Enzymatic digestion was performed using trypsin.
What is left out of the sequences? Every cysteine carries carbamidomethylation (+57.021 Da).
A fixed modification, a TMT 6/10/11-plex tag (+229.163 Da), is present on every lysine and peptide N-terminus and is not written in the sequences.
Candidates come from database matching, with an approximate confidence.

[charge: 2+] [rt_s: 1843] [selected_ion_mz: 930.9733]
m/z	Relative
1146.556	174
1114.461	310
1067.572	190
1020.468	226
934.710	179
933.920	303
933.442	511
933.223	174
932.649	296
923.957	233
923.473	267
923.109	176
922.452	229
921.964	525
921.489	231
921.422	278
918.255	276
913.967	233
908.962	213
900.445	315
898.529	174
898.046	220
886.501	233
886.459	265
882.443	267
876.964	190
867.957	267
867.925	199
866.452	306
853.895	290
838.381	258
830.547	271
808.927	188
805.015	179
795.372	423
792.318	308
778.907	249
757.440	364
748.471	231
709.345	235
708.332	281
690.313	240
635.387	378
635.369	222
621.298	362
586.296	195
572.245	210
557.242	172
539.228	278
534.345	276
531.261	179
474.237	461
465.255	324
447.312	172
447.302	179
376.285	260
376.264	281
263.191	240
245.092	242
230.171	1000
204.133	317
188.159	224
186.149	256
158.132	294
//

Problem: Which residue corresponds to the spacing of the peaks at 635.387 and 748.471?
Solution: The match is leucine or isoleucine (L/I): gap 113.084, residue mass 113.084.

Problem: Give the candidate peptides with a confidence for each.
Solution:
1) DEFSSCGTITSAK | 0.99

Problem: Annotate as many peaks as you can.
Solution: 447.312 y(2); 534.345 y(3); 635.387 y(4); 748.471 y(5); 474.237 b(2); 621.298 b(3); 708.332 b(4); 795.372 b(5); 690.313 b(4)-H2O; 921.964 parent-H2O^2+; 922.452 parent-NH3^2+; 230.171 tag ion

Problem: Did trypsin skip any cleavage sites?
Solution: Missed sites: 0.

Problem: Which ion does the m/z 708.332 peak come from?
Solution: m/z 708.332 represents b(4), namely the first 4 residues (DEFS), charge 1+.

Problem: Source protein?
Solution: Polyadenylate-binding protein (HaLaN_02092, A0A699YML2, Haematococcus lacustris), residues 320 to 332; it is shared, with other genes numbering 1.

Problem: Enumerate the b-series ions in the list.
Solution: b2, b3, b4 and b5.